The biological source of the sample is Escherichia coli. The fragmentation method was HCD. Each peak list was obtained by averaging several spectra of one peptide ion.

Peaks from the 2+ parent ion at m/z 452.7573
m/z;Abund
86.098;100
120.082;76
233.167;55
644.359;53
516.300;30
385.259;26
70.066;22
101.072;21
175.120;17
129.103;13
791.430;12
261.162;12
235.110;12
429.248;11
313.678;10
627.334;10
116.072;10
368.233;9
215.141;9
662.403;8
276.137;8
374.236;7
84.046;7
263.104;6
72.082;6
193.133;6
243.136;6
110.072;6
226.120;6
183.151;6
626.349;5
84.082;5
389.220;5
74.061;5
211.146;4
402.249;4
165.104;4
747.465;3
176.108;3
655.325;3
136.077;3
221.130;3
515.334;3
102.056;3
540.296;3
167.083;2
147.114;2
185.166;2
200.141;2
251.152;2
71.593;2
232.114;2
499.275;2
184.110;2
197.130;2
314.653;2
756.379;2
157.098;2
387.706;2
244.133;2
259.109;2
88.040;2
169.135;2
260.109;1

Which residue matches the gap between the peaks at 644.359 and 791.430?
Between the peaks lies a gap of 147.071, matching phenylalanine (F), for which the residue mass is 147.068.

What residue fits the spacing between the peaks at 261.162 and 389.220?
The interval measures 128.058 and matches glutamine (Q), residue mass 128.059.

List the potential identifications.
LFQMPIR, 99%

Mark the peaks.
[(175.120, "y1"), (385.259, "y3"), (516.300, "y4"), (644.359, "y5"), (791.430, "y6"), (261.162, "b2"), (389.220, "b3"), (368.233, "y3-NH3"), (499.275, "y4-NH3"), (627.334, "y5-NH3"), (387.706, "y6-NH3++"), (233.167, "a2"), (183.151, "PI-CO internal"), (211.146, "PI internal"), (232.114, "QM-CO internal"), (260.109, "QM internal"), (276.137, "FQ internal"), (70.066, "imm. P"), (84.046, "imm. Q-NH3"), (86.098, "imm. L/I"), (101.072, "imm. Q"), (120.082, "imm. F")]

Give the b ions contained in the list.
b2 and b3.